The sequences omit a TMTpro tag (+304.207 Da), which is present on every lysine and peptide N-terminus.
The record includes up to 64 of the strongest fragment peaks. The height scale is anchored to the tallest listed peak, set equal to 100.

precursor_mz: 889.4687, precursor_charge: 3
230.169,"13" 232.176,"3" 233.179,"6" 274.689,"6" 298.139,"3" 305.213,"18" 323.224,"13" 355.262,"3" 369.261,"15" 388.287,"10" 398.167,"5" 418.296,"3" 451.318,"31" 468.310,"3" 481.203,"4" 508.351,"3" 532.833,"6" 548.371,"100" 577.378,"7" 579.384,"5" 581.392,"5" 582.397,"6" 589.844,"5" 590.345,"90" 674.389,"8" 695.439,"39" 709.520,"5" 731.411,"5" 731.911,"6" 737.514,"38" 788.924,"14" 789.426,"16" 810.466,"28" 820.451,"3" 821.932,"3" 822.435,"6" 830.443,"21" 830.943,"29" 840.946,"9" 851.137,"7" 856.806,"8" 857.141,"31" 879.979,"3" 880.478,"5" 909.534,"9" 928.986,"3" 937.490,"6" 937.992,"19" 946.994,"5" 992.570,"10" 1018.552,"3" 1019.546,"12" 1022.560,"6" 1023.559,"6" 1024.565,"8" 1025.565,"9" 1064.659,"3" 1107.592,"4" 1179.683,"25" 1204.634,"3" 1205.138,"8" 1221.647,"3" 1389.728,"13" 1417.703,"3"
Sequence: KPTEDPANDT[Phospho]VDFPK
Reliability: 99%
Chemical formula: C97[13C]21H188N21[15N]6O39P
Calculated mass: 2665.3822 Da
Precursor error: +0.8 ppm
Explained intensity: 71%
Bonds covered: 12 of 14
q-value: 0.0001
Fragment assignments: {"548.371": "y2", "590.345": "b5²⁺", "695.439": "y3", "737.514": "b1", "451.318": "y1", "830.943": "b10-H3PO4²⁺ 13C", "810.466": "y4", "1179.683": "b5", "830.443": "b10-H3PO4²⁺", "305.213": "tag ion", "789.426": "b9²⁺ 13C", "369.261": "b1²⁺", "788.924": "b9²⁺", "1389.728": "y10-H3PO4", "992.570": "y6-H3PO4", "909.534": "y5", "856.806": "precursor-H3PO4³⁺", "674.389": "b7²⁺", "937.490": "b12-H3PO4²⁺", "731.911": "b8²⁺ 13C", "274.689": "y2²⁺", "532.833": "b4²⁺", "731.411": "b8²⁺", "880.478": "b11-H3PO4²⁺ 13C", "709.520": "a1", "398.167": "internal-DPAN", "1107.592": "y7-H3PO4", "468.310": "b3²⁺", "1064.659": "b4", "1221.647": "y8-H3PO4", "879.979": "b11-H3PO4²⁺"}

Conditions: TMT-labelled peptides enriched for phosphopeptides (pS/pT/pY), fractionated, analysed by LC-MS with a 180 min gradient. Experimental condition: fraction: 1. The protein sample was treated with trypsin for digestion. The spectra were recorded with HCD fragmentation.